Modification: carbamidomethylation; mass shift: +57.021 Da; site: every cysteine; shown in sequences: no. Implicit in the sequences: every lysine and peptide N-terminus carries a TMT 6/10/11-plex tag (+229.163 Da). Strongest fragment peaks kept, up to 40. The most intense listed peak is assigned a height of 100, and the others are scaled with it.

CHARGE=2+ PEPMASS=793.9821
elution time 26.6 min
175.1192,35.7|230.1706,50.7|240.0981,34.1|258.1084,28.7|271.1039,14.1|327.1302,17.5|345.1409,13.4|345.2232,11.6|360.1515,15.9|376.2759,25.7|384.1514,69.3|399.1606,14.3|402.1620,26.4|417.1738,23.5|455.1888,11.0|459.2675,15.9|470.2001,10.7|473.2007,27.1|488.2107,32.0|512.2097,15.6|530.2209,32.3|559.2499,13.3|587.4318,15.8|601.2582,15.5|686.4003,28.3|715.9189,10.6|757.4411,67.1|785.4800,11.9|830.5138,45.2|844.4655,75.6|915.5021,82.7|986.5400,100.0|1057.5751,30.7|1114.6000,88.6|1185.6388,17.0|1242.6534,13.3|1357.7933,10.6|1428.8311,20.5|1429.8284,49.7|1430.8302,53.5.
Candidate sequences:
1) KQDAFYK (0.98)
Calculated mass: 1585.9437 Da; Precursor mass error: +3.8 ppm; Explained intensity: 19%; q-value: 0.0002; Order not shown by the fragments: Q2-D3, F5-Y6
Peak assignments:
175.1192,35.7 (n/a)|230.1706,50.7 (intact tag)|240.0981,34.1 (n/a)|258.1084,28.7 (n/a)|271.1039,14.1 (n/a)|327.1302,17.5 (n/a)|345.1409,13.4 (n/a)|345.2232,11.6 (n/a)|360.1515,15.9 (n/a)|376.2759,25.7 (y1)|384.1514,69.3 (n/a)|399.1606,14.3 (n/a)|402.1620,26.4 (n/a)|417.1738,23.5 (n/a)|455.1888,11.0 (n/a)|459.2675,15.9 (n/a)|470.2001,10.7 (n/a)|473.2007,27.1 (n/a)|488.2107,32.0 (n/a)|512.2097,15.6 (n/a)|530.2209,32.3 (n/a)|559.2499,13.3 (n/a)|587.4318,15.8 (b1)|601.2582,15.5 (n/a)|686.4003,28.3 (y3)|715.9189,10.6 (n/a)|757.4411,67.1 (y4)|785.4800,11.9 (p-NH3++)|830.5138,45.2 (b3)|844.4655,75.6 (n/a)|915.5021,82.7 (n/a)|986.5400,100.0 (n/a)|1057.5751,30.7 (n/a)|1114.6000,88.6 (n/a)|1185.6388,17.0 (n/a)|1242.6534,13.3 (n/a)|1357.7933,10.6 (n/a)|1428.8311,20.5 (n/a)|1429.8284,49.7 (n/a)|1430.8302,53.5 (n/a).

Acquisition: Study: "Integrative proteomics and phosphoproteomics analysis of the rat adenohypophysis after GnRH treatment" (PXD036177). Sample from Rattus norvegicus. Enzyme: trypsin. Instrument: Q Exactive HF (fragmentation by HCD).